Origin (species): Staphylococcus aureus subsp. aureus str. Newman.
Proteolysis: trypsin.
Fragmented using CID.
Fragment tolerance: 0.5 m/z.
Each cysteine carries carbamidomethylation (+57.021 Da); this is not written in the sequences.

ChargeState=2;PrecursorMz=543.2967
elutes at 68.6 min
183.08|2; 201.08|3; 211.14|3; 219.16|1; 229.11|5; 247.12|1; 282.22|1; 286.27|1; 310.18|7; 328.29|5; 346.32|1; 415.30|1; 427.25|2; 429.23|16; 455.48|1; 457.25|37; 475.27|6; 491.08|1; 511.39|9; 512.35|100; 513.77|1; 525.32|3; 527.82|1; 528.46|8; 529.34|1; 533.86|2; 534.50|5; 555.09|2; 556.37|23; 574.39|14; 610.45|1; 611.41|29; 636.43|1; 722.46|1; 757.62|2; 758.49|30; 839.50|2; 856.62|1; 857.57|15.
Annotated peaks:
a2+	201.08
b2-H2O+	211.14
b2+	229.11
y2+	286.27
b3-H2O+	310.18
b3+	328.29
y3+	415.30
y7++	429.23
b4-H2O+	457.25
b4+	475.27
y4+	512.35
parent-H2O++	534.50
b5-H2O+	556.37
b5+	574.39
y5+	611.41
y6+	758.49
y7+	857.57
Sequence: EVVFVPETR[+10.0083]
Confidence in the match: 0.99
Modified residues: a heavy SILAC label on R9
Elemental formula: C43[13C]6H78N8[15N]4O15
Theoretical neutral mass: 1084.5792 Da
Precursor error: -0.4 ppm
Bonds covered: 6 of 8
Neutral mass: 1084.579 Da
Order taken from the database: E1-V2, T8-R9